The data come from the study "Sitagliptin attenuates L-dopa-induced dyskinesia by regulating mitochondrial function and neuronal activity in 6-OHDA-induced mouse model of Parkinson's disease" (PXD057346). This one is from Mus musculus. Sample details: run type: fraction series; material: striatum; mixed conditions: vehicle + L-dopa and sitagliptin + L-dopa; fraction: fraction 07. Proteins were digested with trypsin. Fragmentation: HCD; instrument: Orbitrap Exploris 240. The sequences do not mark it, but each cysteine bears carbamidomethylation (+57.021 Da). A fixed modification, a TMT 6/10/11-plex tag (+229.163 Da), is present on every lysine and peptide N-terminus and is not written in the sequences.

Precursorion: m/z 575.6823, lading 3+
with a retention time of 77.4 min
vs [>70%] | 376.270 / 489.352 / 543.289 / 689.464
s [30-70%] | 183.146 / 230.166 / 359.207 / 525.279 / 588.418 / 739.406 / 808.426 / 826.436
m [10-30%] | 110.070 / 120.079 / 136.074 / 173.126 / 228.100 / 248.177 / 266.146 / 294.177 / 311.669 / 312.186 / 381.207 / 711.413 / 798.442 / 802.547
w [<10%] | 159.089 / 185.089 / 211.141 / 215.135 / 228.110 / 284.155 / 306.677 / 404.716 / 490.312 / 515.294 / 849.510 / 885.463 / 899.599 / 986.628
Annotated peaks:
ion	m/z
y_1 +K	376.270
y_2 +L	489.352
y_3 +V	588.418
y_4 +T	689.464
y_5 +I	802.547
y_6 +P	899.599
y_7 +S	986.628
b_1 +E	359.207
b_3 +PS	543.289
b_5 +PV	739.406
b_6 +S	826.436
b_3-H2O	525.279
b_6-H2O	808.426
a_3	515.294
a_5	711.413
a_6	798.442
int. PI-CO	183.146
int. PS	185.089
int. PI	211.141
int. IT	215.135
int. SPV-H2O	266.146
int. SPV	284.155
int. PIT-H2O	294.177
int. PIT	312.186
int. PSPV	381.207
whole tag	230.166
Peptide call: EPSPVSPITVLK (confidence 99%)
Calculated monoisotopic mass: 1724.0490 Da
Matched intensity: 84%
Bond coverage: 9 of 11
Taxon: Mus musculus
Precursor neutral mass: 1724.025 Da
Order not shown by the fragments: P2-S3, P4-V5